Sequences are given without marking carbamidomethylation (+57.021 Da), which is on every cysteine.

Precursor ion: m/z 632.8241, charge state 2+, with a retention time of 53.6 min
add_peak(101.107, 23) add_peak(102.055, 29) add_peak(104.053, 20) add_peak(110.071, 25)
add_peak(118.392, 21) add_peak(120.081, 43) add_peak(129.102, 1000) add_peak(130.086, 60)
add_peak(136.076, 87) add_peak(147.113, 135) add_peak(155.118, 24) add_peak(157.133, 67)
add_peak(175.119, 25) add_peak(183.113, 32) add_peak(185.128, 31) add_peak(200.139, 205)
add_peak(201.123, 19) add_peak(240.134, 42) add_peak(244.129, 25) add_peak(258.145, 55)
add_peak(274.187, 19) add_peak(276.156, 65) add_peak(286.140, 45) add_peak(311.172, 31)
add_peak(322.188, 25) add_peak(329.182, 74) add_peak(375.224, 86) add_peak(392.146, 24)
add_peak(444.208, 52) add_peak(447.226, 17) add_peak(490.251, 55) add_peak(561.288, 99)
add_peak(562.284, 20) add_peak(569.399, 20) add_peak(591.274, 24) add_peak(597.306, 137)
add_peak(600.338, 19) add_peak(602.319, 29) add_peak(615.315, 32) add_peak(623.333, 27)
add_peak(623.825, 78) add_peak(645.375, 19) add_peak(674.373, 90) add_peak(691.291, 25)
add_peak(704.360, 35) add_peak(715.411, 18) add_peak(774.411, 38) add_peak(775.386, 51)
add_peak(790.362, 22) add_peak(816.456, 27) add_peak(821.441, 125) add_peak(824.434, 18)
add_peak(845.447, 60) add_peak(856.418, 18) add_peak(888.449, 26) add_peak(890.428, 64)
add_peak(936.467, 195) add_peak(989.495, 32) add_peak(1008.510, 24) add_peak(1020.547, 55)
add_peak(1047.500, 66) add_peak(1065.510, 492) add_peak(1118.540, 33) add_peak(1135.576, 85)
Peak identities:
| m/z | ion |
|---|---|
| 147.113 | y1 |
| 276.156 | y2 |
| 375.224 | y3 |
| 490.251 | y4 |
| 561.288 | y5 |
| 674.373 | y6 |
| 821.441 | y7 |
| 936.467 | y8 |
| 1065.510 | y9 |
| 597.306 | y10++ |
| 200.139 | b2 |
| 329.182 | b3 |
| 444.208 | b4 |
| 591.274 | b5 |
| 704.360 | b6 |
| 890.428 | b8 |
| 989.495 | b9 |
| 1118.540 | b10 |
| 129.102 | y1-H2O |
| 130.086 | y1-NH3 |
| 258.145 | y2-H2O |
| 1047.500 | y9-H2O |
| 183.113 | b2-NH3 |
| 311.172 | b3-H2O |
| 623.825 | parent-H2O++ |
| 157.133 | LA-CO internal |
| 185.128 | LA internal |
| 286.140 | ADV internal |
| 392.146 | EDF internal |
| 447.226 | DFLA internal |
| 101.107 | immonium K |
| 102.055 | immonium E |
| 120.081 | immonium F |
Interpretation: AKEDFLADVEK
Estimated confidence: 0.99
Molecular formula: C56H89N13O20
Calculated monoisotopic mass: 1263.6347 Da
Precursor mass error: -0.8 ppm
Share of listed intensity explained: 79%
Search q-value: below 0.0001
Precursor neutral mass: 1263.634 Da
Apparently also in the isolation window: KDGFTLAQEVR (2+, m/z 632.34): y1 175.119, b2 244.129, y2 274.187, y6 715.411, y7 816.456, y9 1020.547, y10 1135.576

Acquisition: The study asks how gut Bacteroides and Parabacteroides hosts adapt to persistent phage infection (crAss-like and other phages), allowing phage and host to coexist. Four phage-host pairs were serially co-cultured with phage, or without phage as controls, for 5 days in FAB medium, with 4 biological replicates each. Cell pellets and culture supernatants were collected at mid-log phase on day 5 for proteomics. Digestion: trypsin. Fragmentation was carried out by HCD, with Orbitrap Exploris 480 as the instrument.